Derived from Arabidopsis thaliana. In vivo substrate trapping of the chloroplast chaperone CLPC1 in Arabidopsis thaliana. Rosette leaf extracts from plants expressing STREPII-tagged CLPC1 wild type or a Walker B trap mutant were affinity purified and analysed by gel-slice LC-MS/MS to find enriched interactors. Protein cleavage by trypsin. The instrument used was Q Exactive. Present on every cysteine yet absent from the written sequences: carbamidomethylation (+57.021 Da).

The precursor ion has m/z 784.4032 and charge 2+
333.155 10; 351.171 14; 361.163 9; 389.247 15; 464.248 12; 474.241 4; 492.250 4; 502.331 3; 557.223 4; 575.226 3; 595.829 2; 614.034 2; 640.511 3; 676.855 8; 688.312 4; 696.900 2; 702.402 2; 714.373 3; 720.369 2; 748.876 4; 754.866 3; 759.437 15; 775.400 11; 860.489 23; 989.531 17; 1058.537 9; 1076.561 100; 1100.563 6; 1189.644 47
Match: AGSYLSETGEAIKNK
Reliability: 0.99
Modified residues: none; Monoisotopic mass: 1566.7890 Da; Mass error: +1.8 ppm; Cleavages seen: 11 of 14; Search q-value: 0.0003; Neutral mass: 1566.792 Da
Identified fragments: 389.247 (y3), 502.331 (y4), 702.402 (y6), 759.437 (y7), 860.489 (y8), 989.531 (y9), 1076.561 (y10), 1189.644 (y11), 676.855 (y12++), 720.369 (y13++), 748.876 (y14++), 492.250 (b5), 1058.537 (y10-H2O), 474.241 (b5-H2O), 464.248 (a5), 775.400 (prec-H2O++)